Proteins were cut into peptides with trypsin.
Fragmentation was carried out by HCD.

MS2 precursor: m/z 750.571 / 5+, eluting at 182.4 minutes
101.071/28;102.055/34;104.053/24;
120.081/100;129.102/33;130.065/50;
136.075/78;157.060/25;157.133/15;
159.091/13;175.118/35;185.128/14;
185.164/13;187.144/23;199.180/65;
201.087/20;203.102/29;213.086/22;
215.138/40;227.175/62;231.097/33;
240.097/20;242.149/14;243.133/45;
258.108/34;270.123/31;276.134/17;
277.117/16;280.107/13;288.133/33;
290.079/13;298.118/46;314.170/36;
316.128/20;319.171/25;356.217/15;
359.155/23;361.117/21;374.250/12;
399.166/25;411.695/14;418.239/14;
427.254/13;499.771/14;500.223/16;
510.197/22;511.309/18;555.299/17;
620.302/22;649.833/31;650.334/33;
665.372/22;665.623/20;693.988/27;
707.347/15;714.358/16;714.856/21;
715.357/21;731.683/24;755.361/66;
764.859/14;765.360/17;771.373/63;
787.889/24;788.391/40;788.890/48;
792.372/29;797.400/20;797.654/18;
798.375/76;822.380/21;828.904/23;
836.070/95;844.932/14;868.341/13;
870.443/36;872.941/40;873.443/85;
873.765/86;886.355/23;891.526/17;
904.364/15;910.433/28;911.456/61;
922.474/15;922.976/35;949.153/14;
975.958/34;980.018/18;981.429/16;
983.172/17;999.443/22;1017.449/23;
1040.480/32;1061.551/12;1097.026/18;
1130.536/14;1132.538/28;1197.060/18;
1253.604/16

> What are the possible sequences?
EWTEQETLLLLEALEMYKDDWNKVSEHVGSR
Confidence in the match: firm, 99%
Could also be: none in contention

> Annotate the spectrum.
| m/z | ion |
|---|---|
| 175.118 | y1 |
| 319.171 | y3 |
| 418.239 | y4 |
| 555.299 | y5 |
| 771.373 | y7 |
| 870.443 | y8 |
| 499.771 | y9²⁺ |
| 649.833 | y11²⁺ |
| 707.347 | y12²⁺ |
| 764.859 | y13²⁺ |
| 828.904 | y14²⁺ |
| 910.433 | y15²⁺ |
| 975.958 | y16²⁺ |
| 1040.480 | y17²⁺ |
| 693.988 | y17³⁺ |
| 1097.026 | y18²⁺ |
| 731.683 | y18³⁺ |
| 1132.538 | y19²⁺ |
| 755.361 | y19³⁺ |
| 1197.060 | y20²⁺ |
| 798.375 | y20³⁺ |
| 1253.604 | y21²⁺ |
| 836.070 | y21³⁺ |
| 873.765 | y22³⁺ |
| 911.456 | y23³⁺ |
| 949.153 | y24³⁺ |
| 316.128 | b2 |
| 904.364 | b7 |
| 1017.449 | b8 |
| 1130.536 | b9 |
| 298.118 | b2-H2O |
| 399.166 | b3-H2O |
| 886.355 | b7-H2O |
| 999.443 | b8-H2O |
| 102.055 | a1 |
| 288.133 | a2 |
| 157.133 | internal AL-CO |
| 185.128 | internal AL |
| 187.144 | internal TL-CO |
| 199.180 | internal LL-CO |
| 201.087 | internal EA |
| 203.102 | internal TE-CO |
| 213.086 | internal TE-H2O |
| 215.138 | internal TL |
| 227.175 | internal LL |
| 231.097 | internal TE |
| 240.097 | internal EQ-H2O |
| 243.133 | internal LE |
| 258.108 | internal EQ |
| 314.170 | internal LEA |
| 356.217 | internal LLE |
| 359.155 | internal TEQ |
| 427.254 | internal LLEA |
| 101.071 | imm. Q |
| 104.053 | imm. M |
| 136.075 | imm. Y |
| 159.091 | imm. W |
| 650.334 | y11²⁺ M+1 |
| 765.360 | y13²⁺ M+1 |

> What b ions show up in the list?
b2, b7, b8 and b9.

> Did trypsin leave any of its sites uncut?
2, after K18 and K23.

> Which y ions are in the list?
y1, y3, y4, y5, y7, y8, y9, y11, y12, y13, y14, y15, y16, y17, y18, y19, y20, y21, y22, y23 and y24.